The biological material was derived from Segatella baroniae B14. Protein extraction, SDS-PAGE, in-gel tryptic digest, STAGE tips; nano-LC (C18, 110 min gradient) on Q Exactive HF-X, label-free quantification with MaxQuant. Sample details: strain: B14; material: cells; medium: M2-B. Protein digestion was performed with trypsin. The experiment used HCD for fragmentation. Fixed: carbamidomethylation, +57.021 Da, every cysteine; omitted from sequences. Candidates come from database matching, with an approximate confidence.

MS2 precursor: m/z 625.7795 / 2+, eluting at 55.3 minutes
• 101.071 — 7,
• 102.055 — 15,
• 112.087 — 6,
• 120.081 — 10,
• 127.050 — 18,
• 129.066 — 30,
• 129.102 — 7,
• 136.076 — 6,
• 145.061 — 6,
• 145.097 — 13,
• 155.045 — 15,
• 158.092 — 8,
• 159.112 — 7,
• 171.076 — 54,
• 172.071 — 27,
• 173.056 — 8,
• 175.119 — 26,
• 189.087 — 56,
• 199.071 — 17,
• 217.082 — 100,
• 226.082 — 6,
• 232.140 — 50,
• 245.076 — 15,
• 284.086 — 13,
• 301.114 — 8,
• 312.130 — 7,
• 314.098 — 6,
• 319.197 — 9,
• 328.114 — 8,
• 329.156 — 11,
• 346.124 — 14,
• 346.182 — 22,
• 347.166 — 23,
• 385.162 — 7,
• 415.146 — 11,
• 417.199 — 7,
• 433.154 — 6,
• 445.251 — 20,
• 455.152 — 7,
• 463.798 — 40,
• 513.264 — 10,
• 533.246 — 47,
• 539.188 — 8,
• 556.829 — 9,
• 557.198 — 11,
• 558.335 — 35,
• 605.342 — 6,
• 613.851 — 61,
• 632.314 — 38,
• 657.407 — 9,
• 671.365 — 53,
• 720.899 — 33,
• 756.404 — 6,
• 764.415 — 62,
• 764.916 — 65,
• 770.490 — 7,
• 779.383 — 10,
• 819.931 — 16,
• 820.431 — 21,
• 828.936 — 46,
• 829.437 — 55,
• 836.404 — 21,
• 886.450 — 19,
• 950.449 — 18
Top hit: GNENGFVWN[Deamidated]GR
Assignment confidence: 95%
Precursor error: -2.5 ppm; Matched intensity: 25%; Stretches of unproven order: G1-N2
Annotated peaks:
Imm-E	102.055
Imm-R-NH3	112.087
Imm-F	120.081
b2-NH3	155.045
y1-NH3	158.092
b2	172.071
y1	175.119
y2	232.140
b3-NH3	284.086
b3	301.114
y3-H2O	329.156
y3	347.166
b5-NH3	455.152
y4	533.246
y5	632.314
y6	779.383
y7	836.404
y8	950.449